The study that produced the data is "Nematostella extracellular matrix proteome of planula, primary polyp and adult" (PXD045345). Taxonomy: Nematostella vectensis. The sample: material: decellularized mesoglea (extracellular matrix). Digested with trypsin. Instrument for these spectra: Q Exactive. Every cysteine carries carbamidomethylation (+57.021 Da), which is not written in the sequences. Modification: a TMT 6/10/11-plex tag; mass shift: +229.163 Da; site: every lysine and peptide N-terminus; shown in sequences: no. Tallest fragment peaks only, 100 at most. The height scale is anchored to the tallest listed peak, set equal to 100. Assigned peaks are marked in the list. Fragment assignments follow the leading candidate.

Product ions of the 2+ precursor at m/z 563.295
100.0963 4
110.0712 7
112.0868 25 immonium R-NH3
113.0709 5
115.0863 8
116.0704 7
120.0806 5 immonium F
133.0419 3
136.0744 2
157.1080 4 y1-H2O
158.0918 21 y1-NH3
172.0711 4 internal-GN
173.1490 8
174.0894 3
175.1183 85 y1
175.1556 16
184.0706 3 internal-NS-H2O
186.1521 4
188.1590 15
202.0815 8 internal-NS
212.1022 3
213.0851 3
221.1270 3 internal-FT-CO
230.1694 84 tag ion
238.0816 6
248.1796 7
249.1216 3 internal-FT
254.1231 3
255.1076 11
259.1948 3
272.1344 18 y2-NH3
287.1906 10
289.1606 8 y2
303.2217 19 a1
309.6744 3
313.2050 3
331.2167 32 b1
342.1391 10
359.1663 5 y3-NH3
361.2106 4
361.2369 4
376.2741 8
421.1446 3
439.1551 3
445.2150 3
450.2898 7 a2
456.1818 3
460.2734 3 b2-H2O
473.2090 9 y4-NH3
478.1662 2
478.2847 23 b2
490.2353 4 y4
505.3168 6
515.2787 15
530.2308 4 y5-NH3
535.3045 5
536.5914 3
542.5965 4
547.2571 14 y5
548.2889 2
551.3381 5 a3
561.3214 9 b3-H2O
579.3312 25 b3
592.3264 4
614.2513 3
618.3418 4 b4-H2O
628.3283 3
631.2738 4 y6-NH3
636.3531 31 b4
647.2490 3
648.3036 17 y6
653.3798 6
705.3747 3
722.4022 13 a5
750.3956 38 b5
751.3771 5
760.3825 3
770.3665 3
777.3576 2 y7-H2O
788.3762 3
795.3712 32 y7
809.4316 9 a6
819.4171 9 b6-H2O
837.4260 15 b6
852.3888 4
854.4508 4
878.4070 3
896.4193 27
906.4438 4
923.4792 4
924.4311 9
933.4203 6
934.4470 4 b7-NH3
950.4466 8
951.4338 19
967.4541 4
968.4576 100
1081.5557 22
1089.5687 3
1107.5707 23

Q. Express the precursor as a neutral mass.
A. (m/z − 1.00728) × 2 = 1124.575 Da.

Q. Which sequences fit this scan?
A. TFTGNSNR
ID confidence: confident, 99%

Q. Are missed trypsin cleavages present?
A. Zero missed sites.